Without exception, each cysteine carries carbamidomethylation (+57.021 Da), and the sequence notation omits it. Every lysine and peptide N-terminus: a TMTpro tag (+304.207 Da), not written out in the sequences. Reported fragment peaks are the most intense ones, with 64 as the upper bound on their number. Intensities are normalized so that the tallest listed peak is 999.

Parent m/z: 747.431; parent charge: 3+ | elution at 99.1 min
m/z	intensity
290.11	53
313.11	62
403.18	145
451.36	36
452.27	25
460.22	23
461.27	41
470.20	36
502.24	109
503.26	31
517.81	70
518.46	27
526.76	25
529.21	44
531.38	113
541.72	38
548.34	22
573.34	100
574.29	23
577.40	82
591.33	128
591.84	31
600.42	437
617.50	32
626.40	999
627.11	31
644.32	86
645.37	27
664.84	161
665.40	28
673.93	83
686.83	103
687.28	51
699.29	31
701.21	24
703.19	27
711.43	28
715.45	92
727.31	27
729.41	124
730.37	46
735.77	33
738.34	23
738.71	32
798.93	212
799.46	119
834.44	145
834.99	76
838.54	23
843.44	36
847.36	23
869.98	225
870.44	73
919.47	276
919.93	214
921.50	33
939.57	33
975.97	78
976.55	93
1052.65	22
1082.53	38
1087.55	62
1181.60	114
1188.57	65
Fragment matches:
ion	m/z
y2	290.11
y3	403.18
y4	502.24
y4 isotope	503.26
b2	531.38
y5	573.34
y5 isotope	574.29
b8 2+	577.40
a3	600.42
y6	644.32
y6 isotope	645.37
y7	715.45
b12 2+	798.93
b13 2+	834.44
b5	838.54
y8	843.44
b14 2+	869.98
b15 2+	919.47
b6	939.57
b16 2+	976.55
b7	1052.65
y10	1087.55
y11	1188.57
What it could be: {"LLPPLTITDEQAAAVLDR": "possible, 50%", "LLPPLTLTDEQAAAVLDR": "possible, 50%"}
The sequence fits with Ile and with Leu.

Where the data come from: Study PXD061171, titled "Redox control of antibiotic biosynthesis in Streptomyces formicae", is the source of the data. Species of origin: Streptomyces formicae. Recorded for this sample: material: whole-cell biomass; medium: SFM agar; time: 5 days growth. Enzyme: trypsin. Acquisition: CID on Orbitrap Eclipse. Fragment m/z values are accurate only to about 0.5.